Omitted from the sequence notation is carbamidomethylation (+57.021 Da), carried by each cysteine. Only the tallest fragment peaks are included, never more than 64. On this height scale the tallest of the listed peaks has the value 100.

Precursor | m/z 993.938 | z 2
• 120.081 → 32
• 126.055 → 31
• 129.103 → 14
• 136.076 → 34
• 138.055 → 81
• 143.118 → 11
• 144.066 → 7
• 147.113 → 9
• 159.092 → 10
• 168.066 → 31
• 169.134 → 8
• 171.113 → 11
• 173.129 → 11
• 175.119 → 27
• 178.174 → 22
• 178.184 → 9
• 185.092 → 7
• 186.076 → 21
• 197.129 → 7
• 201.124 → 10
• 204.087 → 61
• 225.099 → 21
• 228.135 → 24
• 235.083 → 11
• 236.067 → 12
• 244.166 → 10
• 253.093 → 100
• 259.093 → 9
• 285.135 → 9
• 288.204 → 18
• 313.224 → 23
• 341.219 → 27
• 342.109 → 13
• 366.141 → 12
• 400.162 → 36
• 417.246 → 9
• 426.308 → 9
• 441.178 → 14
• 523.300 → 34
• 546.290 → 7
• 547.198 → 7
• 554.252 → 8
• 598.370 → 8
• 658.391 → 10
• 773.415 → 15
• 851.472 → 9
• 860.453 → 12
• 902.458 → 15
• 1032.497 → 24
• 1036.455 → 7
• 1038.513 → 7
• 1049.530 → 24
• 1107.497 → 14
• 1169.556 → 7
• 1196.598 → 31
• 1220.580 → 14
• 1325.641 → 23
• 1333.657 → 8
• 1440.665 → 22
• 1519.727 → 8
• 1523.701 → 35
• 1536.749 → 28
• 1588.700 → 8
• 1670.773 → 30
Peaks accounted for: 175.119 (y(1) +R), 288.204 (y(2) +I), 417.246 (y(3) +E), 546.290 (y(4) +E), 773.415 (y(6) +QV), 902.458 (y(7) +E), 1049.530 (y(8) +F), 1196.598 (y(9) +F), 1325.641 (y(10) +E), 1440.665 (y(11) +D), 253.093 (b(2) +DH), 400.162 (b(3) +F), 547.198 (b(4) +M[Oxidation]), 1032.497 (y(8)-NH3), 1523.701 (y(12)-CH4SO), 1670.773 (y(13)-CH4SO), 235.083 (b(2)-H2O), 225.099 (a(2)), 120.081 (imm F)
Suggested sequence: DHFM[Oxidation]DEFFEQVEEIR (confidence 99%)
PTMs: oxidation on M4
Chemical formula: C88H123N21O30S
Calculated monoisotopic mass: 1985.8465 Da
Backbone bonds with an ion: 12 of 14
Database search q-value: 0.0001
Measured neutral mass: 1985.861 Da

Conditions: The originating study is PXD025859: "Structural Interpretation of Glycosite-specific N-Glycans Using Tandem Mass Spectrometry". Recorded for this sample: organism: Mus musculus; material: brain; treatment: hexosaminidase. Digest: trypsin. Setup: Orbitrap Fusion Lumos, HCD.